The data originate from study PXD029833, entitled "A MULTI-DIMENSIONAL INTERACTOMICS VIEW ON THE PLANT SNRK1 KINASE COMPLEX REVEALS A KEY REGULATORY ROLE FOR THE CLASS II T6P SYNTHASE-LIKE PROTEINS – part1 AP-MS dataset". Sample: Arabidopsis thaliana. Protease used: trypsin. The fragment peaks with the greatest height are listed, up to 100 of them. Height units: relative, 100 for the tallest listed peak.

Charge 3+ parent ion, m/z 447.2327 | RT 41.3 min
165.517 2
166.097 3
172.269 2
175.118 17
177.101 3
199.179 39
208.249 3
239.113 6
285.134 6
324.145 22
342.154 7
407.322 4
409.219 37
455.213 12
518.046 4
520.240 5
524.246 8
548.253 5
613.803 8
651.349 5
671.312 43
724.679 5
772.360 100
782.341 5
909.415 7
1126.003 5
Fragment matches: 175.118 (y_1 +R), 409.219 (y_3 +YA), 524.246 (y_4 +D), 671.312 (y_5 +F), 772.360 (y_6 +T), 909.415 (y_7 +H), 455.213 (y_7^2), 613.803 (y_10^2 +IGF), 520.240 (y_8-17^2), 548.253 (y_9-18^2), 199.179 (a_2), 239.113 (int. HT), 285.134 (int. FH), 342.154 (int. GFH)
Possible sequences:
* LIGFHTFDYAR - 99%
Modified residues: none
Precursor mass error: +3.1 ppm
Share of listed intensity explained: 83%
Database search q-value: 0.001
Measured neutral mass: 1338.676 Da
Peptide ends: one end was not made by the enzyme